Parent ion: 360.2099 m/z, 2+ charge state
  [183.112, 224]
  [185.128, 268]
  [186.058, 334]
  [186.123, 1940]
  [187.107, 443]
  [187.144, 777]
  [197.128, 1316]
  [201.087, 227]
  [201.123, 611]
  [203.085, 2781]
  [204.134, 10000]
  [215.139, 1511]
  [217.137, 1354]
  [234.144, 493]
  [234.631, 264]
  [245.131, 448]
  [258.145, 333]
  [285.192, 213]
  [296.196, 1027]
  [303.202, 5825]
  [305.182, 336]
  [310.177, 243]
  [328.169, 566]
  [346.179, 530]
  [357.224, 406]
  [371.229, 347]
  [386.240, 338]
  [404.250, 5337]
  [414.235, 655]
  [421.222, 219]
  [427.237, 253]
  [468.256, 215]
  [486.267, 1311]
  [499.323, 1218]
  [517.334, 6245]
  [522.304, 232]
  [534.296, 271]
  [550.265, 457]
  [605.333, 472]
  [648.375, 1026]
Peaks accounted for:
y2 +GK	204.134
y3 +V	303.202
y4 +T	404.250
y5 +L	517.334
y6 +M	648.375
b2 +AM	203.085
y2-H2O	186.123
y2-NH3	187.107
y3-H2O	285.192
y4-H2O	386.240
y5-H2O	499.323
int(TV-H2O)	183.112
int(LT-CO)	187.144
int(LT-H2O)	197.128
int(TV)	201.123
int(LT)	215.139
int(ML-CO)	217.137
int(ML)	245.131
int(TVG)	258.145
int(MLT-H2O)	328.169
int(MLT)	346.179
int(LTVG)	371.229
Putative peptide: AMLTVGK, 0.99
Mods: none
Calculated monoisotopic mass: 718.4047 Da
Mass error: +0.7 ppm
Explained intensity: 85%
Bond coverage: 5 of 6
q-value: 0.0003
Organism: Chaetomium thermophilum
Measured neutral mass: 718.405 Da

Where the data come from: The biological material was derived from Thermochaetoides thermophila. Sample conditions: material: purified mitochondrial complex I. Digestion: trypsin. Run on Orbitrap Fusion Lumos, fragmented with HCD.